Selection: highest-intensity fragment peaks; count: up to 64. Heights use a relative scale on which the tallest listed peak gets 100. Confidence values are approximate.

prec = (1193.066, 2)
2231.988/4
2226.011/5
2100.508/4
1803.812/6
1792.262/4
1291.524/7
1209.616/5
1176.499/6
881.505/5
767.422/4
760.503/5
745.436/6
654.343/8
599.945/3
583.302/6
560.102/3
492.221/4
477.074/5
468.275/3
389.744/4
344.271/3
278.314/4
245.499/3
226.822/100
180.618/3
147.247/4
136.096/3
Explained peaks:
m/z 1176.50: y9
m/z 1291.52: y10 +D
m/z 468.28: b1 +[TMTpro]-Y
m/z 583.30: b2 +D
m/z 654.34: b3 +A
m/z 767.42: b4 +I
m/z 1209.62: b8
Proposed peptide: [TMTpro]-YDAILVDDFSQEEYMSR 0.90
Monoisotopic mass: 2384.1167 Da | Backbone bonds with an ion: 6 of 16 | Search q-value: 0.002 | Species: Bdellovibrio bacteriovorus | Precursor neutral mass: 2384.117 Da

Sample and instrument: The origin of the sample is Bdellovibrio bacteriovorus HD100. The sample: strain: HD100 and K-12 MG1655; material: cell pellet; genotype: wild type; medium: Ca/HEPES buffer. Protease: trypsin. Instrument for these spectra: Orbitrap Fusion Lumos.